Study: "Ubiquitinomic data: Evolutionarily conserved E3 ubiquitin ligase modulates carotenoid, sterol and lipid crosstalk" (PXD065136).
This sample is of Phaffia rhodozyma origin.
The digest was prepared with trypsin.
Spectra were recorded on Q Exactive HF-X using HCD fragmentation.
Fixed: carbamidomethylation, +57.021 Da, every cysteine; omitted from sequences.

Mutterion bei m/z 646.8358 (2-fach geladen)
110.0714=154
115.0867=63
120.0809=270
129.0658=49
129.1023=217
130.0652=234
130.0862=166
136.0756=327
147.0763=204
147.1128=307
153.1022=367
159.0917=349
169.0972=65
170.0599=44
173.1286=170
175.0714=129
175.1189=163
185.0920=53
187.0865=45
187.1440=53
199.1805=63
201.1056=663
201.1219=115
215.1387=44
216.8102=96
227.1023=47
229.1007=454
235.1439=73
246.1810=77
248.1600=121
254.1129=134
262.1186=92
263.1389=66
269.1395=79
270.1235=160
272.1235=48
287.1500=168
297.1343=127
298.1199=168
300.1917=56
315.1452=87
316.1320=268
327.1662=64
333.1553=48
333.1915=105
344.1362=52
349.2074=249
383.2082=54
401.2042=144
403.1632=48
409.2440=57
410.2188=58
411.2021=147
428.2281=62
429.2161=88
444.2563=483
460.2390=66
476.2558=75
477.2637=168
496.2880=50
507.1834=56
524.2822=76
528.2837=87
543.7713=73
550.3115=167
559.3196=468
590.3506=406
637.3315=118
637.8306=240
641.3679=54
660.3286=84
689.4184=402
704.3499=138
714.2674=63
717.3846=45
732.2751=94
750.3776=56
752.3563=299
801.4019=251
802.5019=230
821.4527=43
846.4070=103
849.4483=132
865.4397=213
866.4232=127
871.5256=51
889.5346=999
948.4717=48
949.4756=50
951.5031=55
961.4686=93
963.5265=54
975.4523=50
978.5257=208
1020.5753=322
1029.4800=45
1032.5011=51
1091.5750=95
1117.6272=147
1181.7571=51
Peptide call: QWLIDNNYVK 99%
Elemental formula: C60H89N15O17 | Calculated mass: 1291.6561 Da | Error: +0.7 ppm | Matched intensity: 24% | Bond coverage: 7 of 9
Assigned peaks: 129.1023 = y1-H2O; 130.0862 = y1-NH3; 136.0756 = immonium Y; 147.1128 = y1; 159.0917 = immonium W; 246.1810 = y2; 287.1500 = a2; 297.1343 = b2-H2O; 298.1199 = b2-NH3; 315.1452 = b2; 409.2440 = y3; 410.2188 = b3-H2O; 411.2021 = b3-NH3; 428.2281 = b3; 507.1834 = internal-DNNY; 524.2822 = b4-NH3; 528.2837 = internal-WLID; 637.3315 = y5; 637.8306 = parent-H2O^2; 752.3563 = y6; 865.4397 = y7; 978.5257 = y8; 1029.4800 = b8-H2O
Likely interfering peptide: SSPMSLVLQTTK [z=2] - 175.0714 = b2; 248.1600 = y2; 272.1235 = b3; 349.2074 = y3; 403.1632 = b4; 477.2637 = y4; 590.3506 = y5; 689.4184 = y6; 802.5019 = y7; 889.5346 = y8; 1020.5753 = y9; 1117.6272 = y10